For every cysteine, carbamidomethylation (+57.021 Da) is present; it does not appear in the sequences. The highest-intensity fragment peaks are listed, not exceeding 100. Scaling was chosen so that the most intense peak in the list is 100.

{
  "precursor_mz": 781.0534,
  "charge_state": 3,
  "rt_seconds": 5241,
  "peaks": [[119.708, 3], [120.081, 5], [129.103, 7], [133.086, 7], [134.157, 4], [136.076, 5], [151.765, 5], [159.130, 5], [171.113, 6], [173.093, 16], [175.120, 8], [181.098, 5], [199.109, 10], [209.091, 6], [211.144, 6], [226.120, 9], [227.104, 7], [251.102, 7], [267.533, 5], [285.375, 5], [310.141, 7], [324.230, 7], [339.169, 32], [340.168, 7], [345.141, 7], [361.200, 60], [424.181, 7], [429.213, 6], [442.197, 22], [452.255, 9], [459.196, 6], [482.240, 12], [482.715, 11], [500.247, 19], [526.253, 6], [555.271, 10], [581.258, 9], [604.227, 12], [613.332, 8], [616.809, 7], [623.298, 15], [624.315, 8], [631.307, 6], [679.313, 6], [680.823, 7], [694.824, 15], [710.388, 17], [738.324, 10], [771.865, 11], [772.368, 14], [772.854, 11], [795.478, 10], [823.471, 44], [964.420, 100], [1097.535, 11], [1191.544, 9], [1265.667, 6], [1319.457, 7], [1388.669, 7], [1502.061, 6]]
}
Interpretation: DANKAPILPTENLPEDFDWR
Confidence in the match: near certain
PTMs: none
Elemental formula: C105H157N27O34
Calculated mass: 2340.1386 Da
Precursor error: -0.1 ppm
Backbone bonds with an ion: 10 of 19
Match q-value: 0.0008
Neutral mass: 2340.138 Da
Peak labels: y_7 (964.420), y_2 (361.200), b_8 (823.471), int. PTEN (442.197), b_5 (500.247), b_7 (710.388), y_4 (623.298), b_5-18 (482.240), int. PEDFD (604.227), y_7^2 (482.715), a_8 (795.478), y_5 (738.324), int. PT (199.109), b_9-17^2 (452.255), y_9 (1191.544), y_1 (175.120), b_12-17^2 (624.315), int. PE (227.104), int. TEN (345.141), int. PIL (324.230), int. PI (211.144), b_4 (429.213), int. PT-28 (171.113), y_3-17 (459.196), int. PE-18 (209.091), int. PT-18 (181.098), Imm-F (120.081)

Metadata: The sample was taken from Arabidopsis thaliana. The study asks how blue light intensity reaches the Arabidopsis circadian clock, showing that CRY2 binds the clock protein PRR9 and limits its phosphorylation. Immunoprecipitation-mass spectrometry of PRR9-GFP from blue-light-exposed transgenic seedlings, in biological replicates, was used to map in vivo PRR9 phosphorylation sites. Experimental condition: genotype: PRR9:PRR9-GFP transgenic; material: seedlings; treatment: blue light 40 µmol m-2 s-1; time: 5 h blue light from ZT0 (ZT5); medium: MS medium with 3% sucrose; extract: GFP-Trap immunoprecipitation of PRR9-GFP, on-bead trypsin digest. Digestion protease: trypsin. Acquired on Orbitrap Fusion Lumos with HCD.